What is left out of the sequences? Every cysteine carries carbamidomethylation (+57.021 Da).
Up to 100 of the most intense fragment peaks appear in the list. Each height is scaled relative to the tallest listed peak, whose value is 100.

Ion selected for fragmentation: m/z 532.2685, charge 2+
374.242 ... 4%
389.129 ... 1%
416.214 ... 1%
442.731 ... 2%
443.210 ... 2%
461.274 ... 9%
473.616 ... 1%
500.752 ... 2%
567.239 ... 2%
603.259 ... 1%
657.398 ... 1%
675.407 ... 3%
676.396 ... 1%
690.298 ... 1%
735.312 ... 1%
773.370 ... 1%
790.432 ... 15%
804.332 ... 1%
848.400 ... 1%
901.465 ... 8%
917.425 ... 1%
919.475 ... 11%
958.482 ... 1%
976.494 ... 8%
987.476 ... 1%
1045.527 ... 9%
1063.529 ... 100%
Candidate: SGEDK(hib)SNIK - 90%
Chemical formula: C43H74N12O19; Cleavages seen: 8 of 8; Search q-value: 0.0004; Precursor neutral mass: 1062.522 Da; Specificity: one end was not made by the enzyme; Residues the ladder does not order: none
Assignments:
374.242: y(3)
389.129: b(4)
416.214: internal K(hib)SN
461.274: y(4)
603.259: b(5)
657.398: y(5)-H2O
675.407: y(5)
690.298: b(6)
790.432: y(6)
804.332: b(7)
901.465: y(7)-H2O
917.425: b(8)
919.475: y(7)
958.482: y(8)-H2O
976.494: y(8)
1063.529: precursor

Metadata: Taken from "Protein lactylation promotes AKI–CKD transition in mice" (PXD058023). This one is from Mus musculus. Experimental condition: material: kidney. Cleaved with trypsin. Instrument used: timsTOF Pro. Fragment peaks have been charge-reduced to 1+ wherever their charge could be determined.